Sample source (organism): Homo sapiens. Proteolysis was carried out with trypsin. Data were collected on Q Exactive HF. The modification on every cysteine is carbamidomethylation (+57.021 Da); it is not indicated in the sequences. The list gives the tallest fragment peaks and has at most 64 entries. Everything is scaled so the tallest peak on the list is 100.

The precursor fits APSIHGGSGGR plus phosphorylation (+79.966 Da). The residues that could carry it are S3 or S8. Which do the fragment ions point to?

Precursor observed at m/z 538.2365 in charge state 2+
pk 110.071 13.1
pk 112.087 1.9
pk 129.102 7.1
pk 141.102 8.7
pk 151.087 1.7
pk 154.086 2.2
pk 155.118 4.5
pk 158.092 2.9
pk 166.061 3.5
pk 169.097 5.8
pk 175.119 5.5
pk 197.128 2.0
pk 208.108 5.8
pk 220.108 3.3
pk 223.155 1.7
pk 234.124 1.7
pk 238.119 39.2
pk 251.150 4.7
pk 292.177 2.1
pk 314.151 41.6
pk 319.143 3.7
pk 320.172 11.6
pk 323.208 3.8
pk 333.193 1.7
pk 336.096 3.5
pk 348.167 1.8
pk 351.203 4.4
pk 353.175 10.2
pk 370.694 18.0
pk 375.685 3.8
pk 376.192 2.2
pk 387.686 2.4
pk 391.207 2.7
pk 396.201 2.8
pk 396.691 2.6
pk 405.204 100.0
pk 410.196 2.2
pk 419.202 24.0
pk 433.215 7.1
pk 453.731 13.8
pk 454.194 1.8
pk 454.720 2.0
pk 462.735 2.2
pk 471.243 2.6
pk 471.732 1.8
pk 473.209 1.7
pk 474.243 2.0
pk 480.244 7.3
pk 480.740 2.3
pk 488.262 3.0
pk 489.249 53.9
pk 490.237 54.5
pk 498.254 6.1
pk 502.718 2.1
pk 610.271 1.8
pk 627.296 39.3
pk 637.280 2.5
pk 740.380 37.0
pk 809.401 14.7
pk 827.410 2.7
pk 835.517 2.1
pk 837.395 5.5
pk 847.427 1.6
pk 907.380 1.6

It is S3, and not S8, that fits y7²⁺ at 314.151, y6 at 490.237 and y7 at 627.296. The site is S3: APS[Phospho]IHGGSGGR.

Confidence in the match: confident
Peak identities: [(405.204, "y9-H3PO4²⁺"), (490.237, "y6"), (489.249, "precursor-H3PO4²⁺"), (314.151, "y7²⁺"), (627.296, "y7"), (238.119, "b3-H3PO4"), (740.380, "y8"), (370.694, "y8²⁺"), (809.401, "y9-H3PO4"), (453.731, "y10-H3PO4²⁺"), (110.071, "Imm-H"), (141.102, "a2"), (433.215, "y5"), (169.097, "b2"), (208.108, "y5-H2O²⁺"), (175.119, "y1"), (251.150, "internal IH"), (351.203, "b4-H3PO4"), (336.096, "b3"), (488.262, "b5-H3PO4"), (158.092, "y1-NH3"), (376.192, "y4"), (502.718, "y10²⁺"), (112.087, "Imm-R-NH3"), (610.271, "y7-NH3"), (454.194, "y9²⁺"), (473.209, "y6-NH3"), (223.155, "internal IH-CO"), (151.087, "b2-H2O"), (907.380, "y9")]